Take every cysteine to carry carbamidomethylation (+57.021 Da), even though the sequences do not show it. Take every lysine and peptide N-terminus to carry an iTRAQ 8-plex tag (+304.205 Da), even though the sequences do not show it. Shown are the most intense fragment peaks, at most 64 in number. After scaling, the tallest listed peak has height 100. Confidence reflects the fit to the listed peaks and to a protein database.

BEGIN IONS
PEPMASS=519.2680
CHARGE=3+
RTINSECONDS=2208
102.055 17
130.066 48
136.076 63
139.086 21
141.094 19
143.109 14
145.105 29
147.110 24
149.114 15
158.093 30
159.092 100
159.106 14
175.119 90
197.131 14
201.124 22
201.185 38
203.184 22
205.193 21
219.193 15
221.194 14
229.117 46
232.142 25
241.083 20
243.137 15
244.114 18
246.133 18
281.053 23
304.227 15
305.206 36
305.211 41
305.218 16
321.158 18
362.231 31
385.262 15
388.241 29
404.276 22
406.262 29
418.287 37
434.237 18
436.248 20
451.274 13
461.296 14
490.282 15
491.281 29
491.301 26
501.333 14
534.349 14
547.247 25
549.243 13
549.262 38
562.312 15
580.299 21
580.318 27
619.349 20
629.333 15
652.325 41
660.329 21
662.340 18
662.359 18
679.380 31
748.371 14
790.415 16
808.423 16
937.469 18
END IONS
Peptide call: WQEEVELYR
P(correct): 90%
Competing matches: MSEIMIDAEGR (5%)
PTMs: only the fixed ones; Chemical formula: C64[13C]7H106N17[15N]O21; Monoisotopic mass: 1554.7985 Da; Explained intensity: 33%; Order taken from the database: L7-Y8
Fragment assignments for the first candidate: 175.119 y1 | 451.274 y3 | 580.318 y4 | 679.380 y5 | 808.423 y6 | 937.469 y7 | 491.301 b1 | 619.349 b2 | 158.093 y1-NH3 | 321.158 y2-NH3 | 434.237 y3-NH3 | 562.312 y4-H2O | 662.359 y5-NH3 | 790.415 y6-H2O | 102.055 Imm-E | 136.076 Imm-Y | 159.092 Imm-W

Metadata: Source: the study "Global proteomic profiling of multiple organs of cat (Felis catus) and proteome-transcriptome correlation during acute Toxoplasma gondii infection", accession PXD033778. The sample material stems from Felis catus. Sample conditions: time: 7 days post-infection. The protease here was trypsin. For these measurements the instrument was TripleTOF 5600.